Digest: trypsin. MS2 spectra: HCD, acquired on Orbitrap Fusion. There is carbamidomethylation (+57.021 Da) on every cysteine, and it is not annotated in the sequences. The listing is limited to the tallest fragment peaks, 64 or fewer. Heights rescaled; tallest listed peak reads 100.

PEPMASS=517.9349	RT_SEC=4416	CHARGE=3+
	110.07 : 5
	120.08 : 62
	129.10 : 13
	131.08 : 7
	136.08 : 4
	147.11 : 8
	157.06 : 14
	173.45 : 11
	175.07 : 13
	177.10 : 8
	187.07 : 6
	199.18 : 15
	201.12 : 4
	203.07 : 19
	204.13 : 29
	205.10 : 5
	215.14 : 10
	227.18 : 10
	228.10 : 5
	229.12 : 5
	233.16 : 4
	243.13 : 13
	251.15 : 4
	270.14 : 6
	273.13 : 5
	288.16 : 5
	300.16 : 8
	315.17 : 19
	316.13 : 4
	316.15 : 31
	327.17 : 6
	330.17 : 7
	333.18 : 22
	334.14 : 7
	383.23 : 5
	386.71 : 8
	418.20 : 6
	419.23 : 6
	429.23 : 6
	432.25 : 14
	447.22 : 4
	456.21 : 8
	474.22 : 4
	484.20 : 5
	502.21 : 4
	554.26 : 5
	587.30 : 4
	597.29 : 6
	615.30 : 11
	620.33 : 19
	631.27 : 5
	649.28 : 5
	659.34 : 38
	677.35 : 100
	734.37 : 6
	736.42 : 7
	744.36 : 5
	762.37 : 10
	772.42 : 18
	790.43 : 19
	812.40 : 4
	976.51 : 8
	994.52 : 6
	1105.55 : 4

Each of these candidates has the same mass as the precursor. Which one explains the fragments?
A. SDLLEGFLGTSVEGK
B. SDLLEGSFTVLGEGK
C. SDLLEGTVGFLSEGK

A = SDLLEGFLGTSVEGK. Per candidate, the matched b and y ions number 13 for A, 8 for B and 8 for C.

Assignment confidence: 99%
Peak identities: 147.11 = y1 | 204.13 = y2 | 333.18 = y3 | 432.25 = y4 | 620.33 = y6 | 677.35 = y7 | 790.43 = y8 | 994.52 = y10 | 203.07 = b2 | 316.15 = b3 | 429.23 = b4 | 615.30 = b6 | 762.37 = b7 | 129.10 = y1-H2O | 315.17 = y3-H2O | 659.34 = y7-H2O | 330.17 = y7-H2O++ | 772.42 = y8-H2O | 386.71 = y8-H2O++ | 976.51 = y10-H2O | 1105.55 = y11-H2O | 597.29 = b6-H2O | 744.36 = b7-H2O | 175.07 = a2 | 288.16 = a3 | 587.30 = a6 | 734.37 = a7 | 177.10 = int. GF-CO | 187.07 = int. EG | 199.18 = int. LL-CO | 201.12 = int. DL-CO | 205.10 = int. GF | 215.14 = int. LE-CO | 227.18 = int. LL | 229.12 = int. DL | 243.13 = int. LE | 300.16 = int. LEG | 316.13 = int. EGF-H2O | 334.14 = int. EGF | 419.23 = int. FLGT | 447.22 = int. LEGF | 120.08 = F immonium